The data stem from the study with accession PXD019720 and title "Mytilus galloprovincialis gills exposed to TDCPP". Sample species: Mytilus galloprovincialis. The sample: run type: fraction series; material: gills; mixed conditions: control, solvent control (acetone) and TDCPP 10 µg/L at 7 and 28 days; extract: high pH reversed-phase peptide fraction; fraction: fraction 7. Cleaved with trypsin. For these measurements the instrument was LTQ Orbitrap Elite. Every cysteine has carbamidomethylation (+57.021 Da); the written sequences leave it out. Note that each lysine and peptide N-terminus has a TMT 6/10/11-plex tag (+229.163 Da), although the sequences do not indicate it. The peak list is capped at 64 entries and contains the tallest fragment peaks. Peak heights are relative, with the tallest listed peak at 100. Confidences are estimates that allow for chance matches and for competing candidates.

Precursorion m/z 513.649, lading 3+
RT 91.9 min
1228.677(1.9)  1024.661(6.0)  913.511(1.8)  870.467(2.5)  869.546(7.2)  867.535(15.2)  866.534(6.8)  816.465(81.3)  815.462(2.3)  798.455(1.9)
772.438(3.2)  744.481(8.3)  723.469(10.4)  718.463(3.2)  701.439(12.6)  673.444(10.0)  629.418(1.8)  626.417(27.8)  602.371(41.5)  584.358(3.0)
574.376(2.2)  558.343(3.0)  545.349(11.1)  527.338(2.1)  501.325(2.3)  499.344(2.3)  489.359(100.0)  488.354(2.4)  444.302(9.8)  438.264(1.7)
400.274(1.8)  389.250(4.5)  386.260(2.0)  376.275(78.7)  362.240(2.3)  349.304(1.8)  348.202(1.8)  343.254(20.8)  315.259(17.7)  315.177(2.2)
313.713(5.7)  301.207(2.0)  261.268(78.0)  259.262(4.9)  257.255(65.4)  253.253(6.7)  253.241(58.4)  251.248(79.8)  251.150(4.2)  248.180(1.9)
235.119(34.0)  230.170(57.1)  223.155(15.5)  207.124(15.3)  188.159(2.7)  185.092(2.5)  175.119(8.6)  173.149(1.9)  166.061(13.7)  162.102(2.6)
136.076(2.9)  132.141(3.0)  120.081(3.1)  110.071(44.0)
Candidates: {"ITTGVDPHIK": 0.99}
Molecular formula: C64[13C]8H121N15[15N]2O19
Matched peaks: 110.071 Imm-H | 207.124 internal PH-28 | 223.155 internal HI-28 | 230.170 intact tag | 235.119 internal PH | 251.150 internal HI | 313.713 y3^2 | 315.259 a1 | 343.254 b1 | 348.202 internal PHI | 362.240 y4^2 | 376.275 y1 | 444.302 b2 | 489.359 y2 | 527.338 b3-18 | 545.349 b3 | 574.376 a4 | 584.358 b4-18 | 602.371 b4 | 626.417 y3 | 673.444 a5 | 701.439 b5 | 723.469 y4 | 798.455 b6-18 | 816.465 b6 | 913.511 b7